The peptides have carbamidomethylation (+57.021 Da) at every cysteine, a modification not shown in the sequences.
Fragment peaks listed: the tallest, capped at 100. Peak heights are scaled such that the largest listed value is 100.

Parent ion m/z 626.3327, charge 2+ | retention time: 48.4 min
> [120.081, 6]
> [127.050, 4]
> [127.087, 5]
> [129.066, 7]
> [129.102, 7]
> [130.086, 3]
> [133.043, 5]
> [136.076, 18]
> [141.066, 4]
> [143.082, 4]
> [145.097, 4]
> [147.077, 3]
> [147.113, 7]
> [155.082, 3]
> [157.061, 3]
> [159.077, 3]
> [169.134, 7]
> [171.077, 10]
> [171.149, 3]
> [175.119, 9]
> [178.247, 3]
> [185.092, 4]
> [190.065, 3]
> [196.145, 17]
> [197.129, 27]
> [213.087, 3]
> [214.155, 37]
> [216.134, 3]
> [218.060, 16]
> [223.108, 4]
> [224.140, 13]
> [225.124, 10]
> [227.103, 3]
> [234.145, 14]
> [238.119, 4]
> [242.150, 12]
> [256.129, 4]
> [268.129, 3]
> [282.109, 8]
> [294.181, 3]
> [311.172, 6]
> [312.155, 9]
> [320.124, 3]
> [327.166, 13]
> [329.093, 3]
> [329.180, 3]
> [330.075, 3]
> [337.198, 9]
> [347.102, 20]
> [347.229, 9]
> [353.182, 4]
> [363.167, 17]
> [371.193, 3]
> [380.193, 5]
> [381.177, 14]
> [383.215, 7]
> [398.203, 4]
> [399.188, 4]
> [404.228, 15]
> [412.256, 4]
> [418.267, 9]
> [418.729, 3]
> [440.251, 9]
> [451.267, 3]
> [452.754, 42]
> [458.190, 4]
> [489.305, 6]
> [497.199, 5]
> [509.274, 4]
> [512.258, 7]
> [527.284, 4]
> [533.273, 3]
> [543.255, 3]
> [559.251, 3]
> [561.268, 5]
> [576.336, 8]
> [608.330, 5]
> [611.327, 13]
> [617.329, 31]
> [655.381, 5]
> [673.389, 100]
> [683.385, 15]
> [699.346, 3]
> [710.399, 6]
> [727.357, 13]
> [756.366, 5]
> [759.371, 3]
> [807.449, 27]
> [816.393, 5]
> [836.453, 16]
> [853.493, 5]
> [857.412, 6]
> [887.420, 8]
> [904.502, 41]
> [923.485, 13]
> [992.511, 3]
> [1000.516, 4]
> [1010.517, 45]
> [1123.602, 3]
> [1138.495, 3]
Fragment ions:
mz,ion
673.39,y7+
1010.52,y10+
214.16,a2+
617.33,precursor-H2O++
136.08,Imm-Y
836.45,y8+
234.15,y2+
327.17,PSAA internal
224.14,b2-H2O+
923.49,y9+
242.15,b2+
225.12,b2-NH3+
347.23,y3+
440.25,PSAAL internal
418.27,y4+
337.20,y7++
312.16,b3-NH3+
887.42,b9-H2O+
576.34,y6+
147.11,y1+
129.10,y1-H2O+
311.17,b3-H2O+
489.31,y5+
561.27,b5-H2O+
816.39,b8-H2O+
655.38,y7-H2O+
527.28,PSAALS internal
238.12,PSA-H2O internal
256.13,PSA internal
398.20,b4-H2O+
185.09,PS internal
1000.52,b10-H2O+
399.19,b4-NH3+
143.08,AA internal
141.07,SA-H2O internal
159.08,SA internal
1123.60,y11+
216.13,y2-H2O+
329.18,b3+
992.51,y10-H2O+
130.09,y1-NH3+
418.73,y8++
Peptide: QLSSYPSAALSK
Conf.: firm
Chemical formula: C55H90N14O19
Mass error: +0.1 ppm
Bond coverage: 11 of 11
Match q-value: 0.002
Protein match: Chondroadherin (CHAD, O15335)
Termini: one end was not made by the enzyme
Order taken from the database: none

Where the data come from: The sample was taken from Homo sapiens. Conditions of this sample: material: intervertebral disc; extract: 4M guanidine hydrochloride extract, tryptic peptides; fraction: high pH reversed-phase fraction 2. Proteins were subjected to digestion with trypsin. The instrument was Orbitrap Fusion Lumos, and the fragmentation method was HCD.